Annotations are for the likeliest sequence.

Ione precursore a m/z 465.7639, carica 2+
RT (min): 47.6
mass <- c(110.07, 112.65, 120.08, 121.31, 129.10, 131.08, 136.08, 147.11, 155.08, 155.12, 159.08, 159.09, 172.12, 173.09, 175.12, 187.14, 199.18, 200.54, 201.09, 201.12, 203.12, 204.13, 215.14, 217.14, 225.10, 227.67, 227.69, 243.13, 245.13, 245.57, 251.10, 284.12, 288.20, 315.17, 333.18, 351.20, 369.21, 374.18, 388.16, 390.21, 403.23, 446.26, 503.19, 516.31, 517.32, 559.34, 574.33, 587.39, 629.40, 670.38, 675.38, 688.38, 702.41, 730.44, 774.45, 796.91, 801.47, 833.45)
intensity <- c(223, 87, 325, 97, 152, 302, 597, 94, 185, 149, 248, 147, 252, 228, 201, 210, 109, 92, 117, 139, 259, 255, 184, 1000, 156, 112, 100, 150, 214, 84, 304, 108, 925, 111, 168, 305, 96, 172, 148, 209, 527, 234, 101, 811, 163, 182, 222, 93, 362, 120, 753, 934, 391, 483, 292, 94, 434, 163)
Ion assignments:
y1	175.12
y2	288.20
y3	403.23
y4	516.31
y5	629.40
y6	730.44
y7	801.47
b2	201.09
b3-18	284.12
a2	173.09
Peptide matches:
1. EATLLDLR, secure
Elemental formula: C40H71N11O14
Calculated monoisotopic mass: 929.5182 Da
Intensity explained: 27%
Backbone bonds with an ion: 7 of 7
Protein's organism: Homo sapiens

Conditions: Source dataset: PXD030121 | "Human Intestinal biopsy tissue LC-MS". The biological material was derived from Homo sapiens. Experimental condition: material: colon biopsy tissue; clinical group: severe ulcerative colitis; treatment: none (no infliximab history). Proteins were subjected to digestion with trypsin. Instrument: Orbitrap Exploris 480, HCD.